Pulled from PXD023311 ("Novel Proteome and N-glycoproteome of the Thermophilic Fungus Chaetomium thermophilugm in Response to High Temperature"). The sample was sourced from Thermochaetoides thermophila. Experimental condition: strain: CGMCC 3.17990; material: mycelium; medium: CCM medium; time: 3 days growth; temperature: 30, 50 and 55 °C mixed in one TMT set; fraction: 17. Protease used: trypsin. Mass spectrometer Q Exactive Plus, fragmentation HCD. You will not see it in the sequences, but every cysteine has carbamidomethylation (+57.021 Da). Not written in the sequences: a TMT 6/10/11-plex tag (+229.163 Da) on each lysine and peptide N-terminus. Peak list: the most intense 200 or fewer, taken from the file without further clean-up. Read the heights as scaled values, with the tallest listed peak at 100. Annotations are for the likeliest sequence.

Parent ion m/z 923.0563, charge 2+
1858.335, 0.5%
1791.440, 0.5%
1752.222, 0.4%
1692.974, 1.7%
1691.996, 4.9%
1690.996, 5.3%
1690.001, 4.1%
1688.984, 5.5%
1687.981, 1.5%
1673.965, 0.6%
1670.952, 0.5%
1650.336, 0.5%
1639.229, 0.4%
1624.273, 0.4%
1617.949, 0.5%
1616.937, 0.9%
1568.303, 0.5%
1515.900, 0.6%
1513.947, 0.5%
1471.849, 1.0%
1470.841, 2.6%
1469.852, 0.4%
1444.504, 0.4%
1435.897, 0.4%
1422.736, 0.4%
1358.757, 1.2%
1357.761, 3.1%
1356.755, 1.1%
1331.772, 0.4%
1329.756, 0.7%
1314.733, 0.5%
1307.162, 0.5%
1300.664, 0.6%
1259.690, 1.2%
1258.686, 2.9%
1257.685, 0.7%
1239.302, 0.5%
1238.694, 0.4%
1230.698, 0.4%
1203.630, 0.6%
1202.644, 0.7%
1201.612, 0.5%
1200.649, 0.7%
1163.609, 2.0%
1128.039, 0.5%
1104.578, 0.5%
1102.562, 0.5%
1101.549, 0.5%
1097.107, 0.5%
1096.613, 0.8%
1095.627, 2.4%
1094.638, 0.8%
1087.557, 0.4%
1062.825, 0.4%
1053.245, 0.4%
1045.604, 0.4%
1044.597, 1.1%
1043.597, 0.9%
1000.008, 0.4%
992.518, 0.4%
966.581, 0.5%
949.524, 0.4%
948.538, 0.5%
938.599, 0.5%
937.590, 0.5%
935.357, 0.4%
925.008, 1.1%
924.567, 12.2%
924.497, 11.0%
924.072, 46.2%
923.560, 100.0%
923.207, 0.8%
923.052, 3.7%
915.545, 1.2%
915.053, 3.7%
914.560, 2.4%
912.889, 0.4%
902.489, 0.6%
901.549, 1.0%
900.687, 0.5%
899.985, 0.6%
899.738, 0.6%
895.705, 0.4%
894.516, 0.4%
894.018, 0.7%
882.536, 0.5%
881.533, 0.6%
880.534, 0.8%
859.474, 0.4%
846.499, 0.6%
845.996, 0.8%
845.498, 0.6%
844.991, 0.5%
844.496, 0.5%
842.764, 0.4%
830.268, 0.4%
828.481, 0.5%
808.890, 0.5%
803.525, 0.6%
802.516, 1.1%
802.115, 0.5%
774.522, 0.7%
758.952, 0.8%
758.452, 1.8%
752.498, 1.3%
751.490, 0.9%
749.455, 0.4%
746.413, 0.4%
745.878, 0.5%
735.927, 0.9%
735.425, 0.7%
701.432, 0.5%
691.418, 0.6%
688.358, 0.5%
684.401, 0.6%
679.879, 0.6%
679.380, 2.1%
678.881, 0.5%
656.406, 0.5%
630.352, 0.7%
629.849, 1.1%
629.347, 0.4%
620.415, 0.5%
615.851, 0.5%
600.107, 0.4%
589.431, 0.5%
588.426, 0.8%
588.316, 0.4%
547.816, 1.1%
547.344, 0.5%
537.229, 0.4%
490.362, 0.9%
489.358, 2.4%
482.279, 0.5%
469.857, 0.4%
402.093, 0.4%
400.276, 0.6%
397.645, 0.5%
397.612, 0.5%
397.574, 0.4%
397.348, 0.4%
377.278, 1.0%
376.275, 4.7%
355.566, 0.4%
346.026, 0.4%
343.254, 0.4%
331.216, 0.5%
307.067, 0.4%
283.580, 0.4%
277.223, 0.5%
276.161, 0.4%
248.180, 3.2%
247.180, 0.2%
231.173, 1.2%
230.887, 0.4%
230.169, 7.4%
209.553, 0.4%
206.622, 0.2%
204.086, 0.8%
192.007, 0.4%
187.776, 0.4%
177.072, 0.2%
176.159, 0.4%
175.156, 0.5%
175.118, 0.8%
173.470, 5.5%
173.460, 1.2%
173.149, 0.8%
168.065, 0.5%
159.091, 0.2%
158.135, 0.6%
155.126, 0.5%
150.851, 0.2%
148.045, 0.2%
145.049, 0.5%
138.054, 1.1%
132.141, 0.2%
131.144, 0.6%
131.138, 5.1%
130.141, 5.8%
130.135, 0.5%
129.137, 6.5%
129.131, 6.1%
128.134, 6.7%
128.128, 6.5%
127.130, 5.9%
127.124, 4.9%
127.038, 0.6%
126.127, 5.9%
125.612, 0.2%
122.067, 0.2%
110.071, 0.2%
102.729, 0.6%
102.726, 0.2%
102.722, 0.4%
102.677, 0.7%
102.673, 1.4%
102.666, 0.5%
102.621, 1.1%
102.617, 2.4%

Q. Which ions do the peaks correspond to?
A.
376.275	y1 +K
489.358	y2 +I
588.426	y3 +V
751.490	y4 +Y
880.534	y5 +E
1043.597	y6 +Y
331.216	b1 +T
802.516	b3 +NK
547.816	b5²⁺ +YE
1257.685	b6 +Y
629.347	b6²⁺
1356.755	b7 +V
678.881	b7²⁺
1469.852	b8 +I
735.425	b8²⁺
774.522	a3
923.052	p²⁺
230.169	cleaved tag
126.127	reporter
127.124	reporter
127.130	reporter
128.128	reporter
128.134	reporter
129.131	reporter
129.137	reporter
130.135	reporter
130.141	reporter
131.138	reporter
131.144	reporter
132.141	reporter iso1
231.173	cleaved tag iso1
377.278	y1 iso1
490.362	y2 iso1
589.431	y3 iso1
735.927	b8²⁺ iso1
803.525	b3 iso1
881.533	y5 iso1
882.536	y5 iso2
1044.597	y6 iso1
1045.604	y6 iso2

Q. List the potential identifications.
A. TNKYEYVIK
Probability: 99%